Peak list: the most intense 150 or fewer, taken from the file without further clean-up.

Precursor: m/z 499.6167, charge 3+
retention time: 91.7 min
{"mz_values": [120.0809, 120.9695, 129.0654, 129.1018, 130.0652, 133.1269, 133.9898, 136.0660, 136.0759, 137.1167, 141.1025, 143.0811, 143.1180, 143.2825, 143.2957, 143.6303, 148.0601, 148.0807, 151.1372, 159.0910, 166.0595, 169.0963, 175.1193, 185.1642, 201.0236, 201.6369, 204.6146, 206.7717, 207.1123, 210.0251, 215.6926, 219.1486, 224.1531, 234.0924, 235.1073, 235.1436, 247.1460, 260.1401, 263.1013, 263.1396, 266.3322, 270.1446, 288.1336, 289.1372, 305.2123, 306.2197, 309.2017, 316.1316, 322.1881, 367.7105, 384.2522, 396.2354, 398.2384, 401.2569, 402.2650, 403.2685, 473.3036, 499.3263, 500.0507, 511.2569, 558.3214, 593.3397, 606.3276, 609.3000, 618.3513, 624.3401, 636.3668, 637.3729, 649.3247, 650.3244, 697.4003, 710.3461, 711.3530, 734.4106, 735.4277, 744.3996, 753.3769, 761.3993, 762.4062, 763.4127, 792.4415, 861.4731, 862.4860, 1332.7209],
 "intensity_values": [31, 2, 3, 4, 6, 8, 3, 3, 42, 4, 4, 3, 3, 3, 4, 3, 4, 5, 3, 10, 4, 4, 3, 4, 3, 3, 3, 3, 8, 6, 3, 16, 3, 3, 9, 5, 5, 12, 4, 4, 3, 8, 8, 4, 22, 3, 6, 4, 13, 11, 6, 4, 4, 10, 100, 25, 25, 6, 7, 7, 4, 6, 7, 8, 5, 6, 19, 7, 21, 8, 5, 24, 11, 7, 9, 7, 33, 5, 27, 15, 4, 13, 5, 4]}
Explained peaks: y1+ 151.14, y3+ 305.21, y4+ 402.27, y4++ 201.64, y5+ 473.30, y6+ 636.37, y7+ 735.43, b6+ 649.32, b7+ 762.41, b8+ 861.47, y1-H2O+ 133.13, y4-H2O+ 384.25, b7-H2O+ 744.40, a7+ 734.41, int AP-CO 141.10, int AP 169.10, int YA-CO 207.11, int YA 235.11, int VY-CO 235.14, int VY 263.14, int WE-CO 288.13, int WE 316.13, Imm-Y 136.08, Imm-W 159.09, y4+ 13C 403.27, y6+ 13C 637.37, b6+ 13C 650.32, b7+ 13C 763.41
Possible sequences:
  SGK(+4.03)WEGLVYAPPGK(+4.03) | 99%
Modifications: a SILAC label on K3 and a SILAC label on K14 | Precursor mass error: +0.5 ppm | Matched intensity: 54% | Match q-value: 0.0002 | Observed mass: 1495.828 Da

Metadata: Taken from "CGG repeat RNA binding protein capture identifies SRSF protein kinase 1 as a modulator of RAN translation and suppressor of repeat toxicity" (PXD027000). Sample from Homo sapiens. Conditions of this sample: strain: HEK293T; material: cells; extract: FLAG pull-down of PP7-tagged RNA. Protein digestion was performed with trypsin. How were the spectra acquired? On Orbitrap Fusion, using HCD.